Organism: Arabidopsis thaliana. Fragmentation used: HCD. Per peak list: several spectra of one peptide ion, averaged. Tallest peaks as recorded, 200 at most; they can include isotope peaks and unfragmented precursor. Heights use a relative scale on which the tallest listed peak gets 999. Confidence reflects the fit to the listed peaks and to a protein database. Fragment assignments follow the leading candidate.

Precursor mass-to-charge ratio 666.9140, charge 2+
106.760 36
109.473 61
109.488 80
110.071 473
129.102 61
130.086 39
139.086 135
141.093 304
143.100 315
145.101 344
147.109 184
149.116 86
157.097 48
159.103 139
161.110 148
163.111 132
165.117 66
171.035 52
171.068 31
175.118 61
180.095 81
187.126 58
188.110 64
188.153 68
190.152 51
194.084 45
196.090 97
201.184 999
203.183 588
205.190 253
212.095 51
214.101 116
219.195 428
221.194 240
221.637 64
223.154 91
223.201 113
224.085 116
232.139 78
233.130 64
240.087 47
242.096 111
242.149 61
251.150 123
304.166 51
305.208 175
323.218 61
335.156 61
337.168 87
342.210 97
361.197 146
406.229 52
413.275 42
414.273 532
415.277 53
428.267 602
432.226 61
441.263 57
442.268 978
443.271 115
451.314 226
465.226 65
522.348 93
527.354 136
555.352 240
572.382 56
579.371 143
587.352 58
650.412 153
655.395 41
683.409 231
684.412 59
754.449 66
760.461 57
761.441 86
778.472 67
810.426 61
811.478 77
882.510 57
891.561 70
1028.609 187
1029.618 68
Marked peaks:
  451.31 y1+
  522.35 y2+
  579.37 y3+
  650.41 y4+
  778.47 y5+
  891.56 y6+
  442.27 b1+
  555.35 b2+
  683.41 b3+
  754.45 b4+
  811.48 b5+
  406.23 b5++
  882.51 b6+
  761.44 y5-NH3+
  414.27 a1+
  527.35 a2+
  110.07 immonium H
  305.21 intact tag
  415.28 a1+ M+1
  443.27 b1+ M+1
  684.41 b3+ M+1
Likeliest peptide: [iTRAQ8plex]-HLQAGAK[iTRAQ8plex]
Confidence in the match: high
Formula: C45[13C]14H101N17[15N]2O15
Monoisotopic mass: 1331.8135 Da
Protein match: Glyceraldehyde-3-phosphate dehydrogenase GAPA2, chloroplastic (GAPA2, Q9LPW0)
Location: 174-180
Order not shown by the fragments: none